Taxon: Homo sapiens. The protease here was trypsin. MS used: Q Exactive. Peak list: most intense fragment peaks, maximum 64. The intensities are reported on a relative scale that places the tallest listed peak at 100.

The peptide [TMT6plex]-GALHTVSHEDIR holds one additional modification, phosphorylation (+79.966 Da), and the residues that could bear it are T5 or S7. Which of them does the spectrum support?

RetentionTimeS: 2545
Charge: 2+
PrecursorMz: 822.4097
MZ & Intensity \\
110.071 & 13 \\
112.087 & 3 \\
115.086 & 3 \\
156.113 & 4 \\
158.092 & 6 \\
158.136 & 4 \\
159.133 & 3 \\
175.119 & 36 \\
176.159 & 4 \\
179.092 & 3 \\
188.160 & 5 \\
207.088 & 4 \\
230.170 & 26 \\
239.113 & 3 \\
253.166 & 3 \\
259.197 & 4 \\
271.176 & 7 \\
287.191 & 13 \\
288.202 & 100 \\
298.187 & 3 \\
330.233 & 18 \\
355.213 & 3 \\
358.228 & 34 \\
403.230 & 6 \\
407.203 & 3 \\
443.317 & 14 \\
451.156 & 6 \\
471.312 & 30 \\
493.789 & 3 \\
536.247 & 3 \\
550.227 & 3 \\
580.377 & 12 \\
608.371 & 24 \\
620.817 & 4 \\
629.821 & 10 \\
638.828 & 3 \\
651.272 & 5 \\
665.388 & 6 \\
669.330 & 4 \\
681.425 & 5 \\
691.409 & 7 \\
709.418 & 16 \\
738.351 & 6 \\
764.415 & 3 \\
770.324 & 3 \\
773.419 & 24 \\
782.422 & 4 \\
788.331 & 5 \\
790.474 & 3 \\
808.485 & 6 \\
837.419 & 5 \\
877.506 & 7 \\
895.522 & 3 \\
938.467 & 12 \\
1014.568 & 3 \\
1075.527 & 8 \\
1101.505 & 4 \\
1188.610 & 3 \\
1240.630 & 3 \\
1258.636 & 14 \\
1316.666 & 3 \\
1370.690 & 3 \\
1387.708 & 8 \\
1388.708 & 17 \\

The modification is located at S7, i.e. [TMT6plex]-GALHTVS[Phospho]HEDIR. Ion(s) b5 at 709.418 and b6 at 808.485: match for S7, no match for T5.

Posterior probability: 0.99
Fragment matches:
110.07 H immonium
112.09 R-NH3 immonium
158.09 y1-NH3
175.12 y1
230.17 intact tag
239.11 int(HT)
259.20 a1
271.18 y2-NH3
287.19 b1
288.20 y2
330.23 a2
358.23 b2
403.23 y3
443.32 a3
471.31 b3
580.38 a4
608.37 b4
629.82 b10-H3PO4²⁺
669.33 y5
681.43 a5
691.41 b5-H2O
709.42 b5
738.35 y6-H3PO4
773.42 precursor-H3PO4²⁺
790.47 b6-H2O
808.49 b6
837.42 y7-H3PO4
877.51 b7-H3PO4
938.47 y8-H3PO4
1014.57 b8-H3PO4
1075.53 y9-H3PO4
1188.61 y10-H3PO4
1258.64 b10-H3PO4